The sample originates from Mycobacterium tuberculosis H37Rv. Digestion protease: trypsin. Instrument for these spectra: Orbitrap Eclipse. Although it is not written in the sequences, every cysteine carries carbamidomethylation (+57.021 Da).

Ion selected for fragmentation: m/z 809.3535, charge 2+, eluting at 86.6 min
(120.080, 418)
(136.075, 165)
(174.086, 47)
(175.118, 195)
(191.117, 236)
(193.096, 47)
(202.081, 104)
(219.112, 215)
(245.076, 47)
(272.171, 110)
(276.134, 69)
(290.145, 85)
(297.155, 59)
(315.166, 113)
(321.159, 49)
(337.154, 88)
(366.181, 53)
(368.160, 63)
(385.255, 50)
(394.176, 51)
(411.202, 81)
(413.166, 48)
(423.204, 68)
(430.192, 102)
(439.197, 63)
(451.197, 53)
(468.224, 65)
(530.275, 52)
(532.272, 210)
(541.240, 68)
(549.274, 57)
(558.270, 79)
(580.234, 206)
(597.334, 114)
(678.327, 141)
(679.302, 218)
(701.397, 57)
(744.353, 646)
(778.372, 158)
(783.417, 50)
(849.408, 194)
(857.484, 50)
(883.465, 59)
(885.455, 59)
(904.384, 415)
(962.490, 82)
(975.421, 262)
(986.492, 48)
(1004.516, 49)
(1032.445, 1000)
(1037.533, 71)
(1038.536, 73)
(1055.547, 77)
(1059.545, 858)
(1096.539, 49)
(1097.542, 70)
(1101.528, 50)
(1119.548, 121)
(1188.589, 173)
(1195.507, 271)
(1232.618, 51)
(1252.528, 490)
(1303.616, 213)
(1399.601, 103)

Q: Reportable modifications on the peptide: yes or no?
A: No modifications to list.

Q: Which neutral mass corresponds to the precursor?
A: It comes to 1616.692 Da, via (m/z − 1.00728) × 2.

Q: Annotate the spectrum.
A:
- Imm-F, 120.080
- Imm-Y, 136.075
- y1, 175.118
- a2, 191.117
- b2, 219.112
- internal-ED, 245.076
- internal-AFG, 276.134
- y2, 290.145
- b3, 366.181
- internal-FGY, 368.160
- b4, 423.204
- internal-AFGY, 439.197
- y4, 532.272
- y6, 744.353
- y7, 904.384
- y8, 975.421
- y9, 1032.445
- y10, 1195.507
- y11, 1252.528
- y12, 1399.601

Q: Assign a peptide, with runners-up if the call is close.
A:
1. FAFGYGACPDLEDR - 99%
Looks chimeric with: NSLDEPIAVVGMGCR, charge 2, m/z 809.39; its peaks: b2 202.081, b3 315.166, b4 430.192, y5 580.234, y6 679.302, y7 778.372, y8 849.408, y9 962.490, y10 1059.545, y11 1188.589, y12 1303.616